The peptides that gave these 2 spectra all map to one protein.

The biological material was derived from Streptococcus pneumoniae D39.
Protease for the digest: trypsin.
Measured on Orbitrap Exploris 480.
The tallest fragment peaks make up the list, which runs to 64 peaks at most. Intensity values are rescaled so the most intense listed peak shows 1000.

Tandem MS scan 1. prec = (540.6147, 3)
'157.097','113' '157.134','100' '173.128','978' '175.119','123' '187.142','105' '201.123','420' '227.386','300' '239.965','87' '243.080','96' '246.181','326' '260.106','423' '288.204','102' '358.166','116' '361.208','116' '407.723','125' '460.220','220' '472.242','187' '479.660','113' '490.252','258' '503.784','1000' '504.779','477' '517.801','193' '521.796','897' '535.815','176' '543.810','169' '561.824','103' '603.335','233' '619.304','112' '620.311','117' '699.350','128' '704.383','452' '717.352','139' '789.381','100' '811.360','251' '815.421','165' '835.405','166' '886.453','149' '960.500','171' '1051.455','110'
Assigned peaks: {"a2": 173.128, "b2": 201.123, "y2": 246.181, "internal MQ": 260.106, "y3": 361.208, "y7-H2O++": 407.723, "b4": 460.220, "y4-H2O": 472.242, "y4": 490.252, "y5": 603.335, "b7-H2O": 699.350, "y6": 704.383, "y7-NH3": 815.421, "y8-NH3": 886.453, "y9": 960.500}
Peptide: TVMQLSGAQTIEDVK
Reliability: very strong
Other contenders: -

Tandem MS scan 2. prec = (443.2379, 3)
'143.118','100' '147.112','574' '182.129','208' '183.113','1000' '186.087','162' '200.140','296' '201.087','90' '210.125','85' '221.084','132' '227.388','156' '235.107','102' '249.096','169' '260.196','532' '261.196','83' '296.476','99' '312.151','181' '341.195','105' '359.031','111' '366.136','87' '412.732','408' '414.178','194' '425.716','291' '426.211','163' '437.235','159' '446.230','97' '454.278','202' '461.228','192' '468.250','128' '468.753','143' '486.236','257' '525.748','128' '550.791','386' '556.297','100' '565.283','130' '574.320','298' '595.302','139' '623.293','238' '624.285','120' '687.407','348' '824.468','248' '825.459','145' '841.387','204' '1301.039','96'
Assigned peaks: {"y1": 147.112, "internal NA": 186.087, "a2": 200.140, "internal AE": 201.087, "b2-H2O": 210.125, "y2": 260.196, "b5-H2O++": 312.151, "y7++": 412.732, "internal FEH": 414.178, "b7-H2O++": 425.716, "b7-NH3++": 426.211, "p-H2O+++": 437.235, "b8-H2O++": 461.228, "y8-H2O++": 468.250, "y8-H2O++ isotope": 468.753, "b4-H2O": 486.236, "b9-H2O++": 525.748, "y9++": 550.791, "y5": 574.320, "b5-H2O": 623.293, "b5-NH3": 624.285, "y6": 687.407, "y7": 824.468}
Peptide: QVFEHLNAELK
Reliability: very strong
Other contenders: -

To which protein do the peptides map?
L-lactate oxidase (lctO, A0A0H2ZRA5).

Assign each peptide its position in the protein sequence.
QVFEHLNAELK (330-340), TVMQLSGAQTIEDVK (341-355).

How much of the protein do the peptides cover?
26 of 378 residues (7%).